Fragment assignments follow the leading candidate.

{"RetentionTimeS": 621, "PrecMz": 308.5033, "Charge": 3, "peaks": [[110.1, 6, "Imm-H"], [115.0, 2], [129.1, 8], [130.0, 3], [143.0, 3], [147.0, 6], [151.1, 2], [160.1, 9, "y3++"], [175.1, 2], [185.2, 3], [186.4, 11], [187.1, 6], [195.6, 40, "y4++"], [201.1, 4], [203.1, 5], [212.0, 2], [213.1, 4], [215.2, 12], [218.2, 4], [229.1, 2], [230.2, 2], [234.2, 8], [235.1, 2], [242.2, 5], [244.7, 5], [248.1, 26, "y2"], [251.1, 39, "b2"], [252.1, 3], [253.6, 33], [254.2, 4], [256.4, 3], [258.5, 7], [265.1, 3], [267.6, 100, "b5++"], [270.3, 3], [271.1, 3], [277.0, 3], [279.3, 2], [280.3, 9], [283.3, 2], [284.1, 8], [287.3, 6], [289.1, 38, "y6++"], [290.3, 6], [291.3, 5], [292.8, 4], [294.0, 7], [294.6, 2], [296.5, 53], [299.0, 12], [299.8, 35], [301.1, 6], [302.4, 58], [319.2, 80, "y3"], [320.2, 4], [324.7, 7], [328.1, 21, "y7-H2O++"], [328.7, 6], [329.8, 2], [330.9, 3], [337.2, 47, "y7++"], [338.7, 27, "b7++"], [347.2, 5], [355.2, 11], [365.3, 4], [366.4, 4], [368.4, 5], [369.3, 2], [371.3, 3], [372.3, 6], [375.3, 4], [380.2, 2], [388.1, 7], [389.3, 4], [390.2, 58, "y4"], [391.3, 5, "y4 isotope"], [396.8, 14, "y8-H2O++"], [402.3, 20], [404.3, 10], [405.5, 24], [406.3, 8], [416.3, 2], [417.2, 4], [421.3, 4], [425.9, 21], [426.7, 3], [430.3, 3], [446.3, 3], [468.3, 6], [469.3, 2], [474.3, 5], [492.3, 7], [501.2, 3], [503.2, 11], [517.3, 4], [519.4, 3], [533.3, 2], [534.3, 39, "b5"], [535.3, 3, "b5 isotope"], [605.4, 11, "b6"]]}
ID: IHPGEAATK 99%
Elemental formula: C40H66N12O13
Stretches of unproven order: I1-H2, G4-E5, T8-K9

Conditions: Conditions of this sample: organism: groundwater microbial community; material: filtered groundwater biomass; setting: high-CO2 cold-water geyser groundwater; extract: SDS protein extract, in-gel tryptic digest. The protease used was trypsin. How were the spectra acquired? On LTQ Orbitrap Elite, using CID. Fragment tolerance: 0.5 m/z.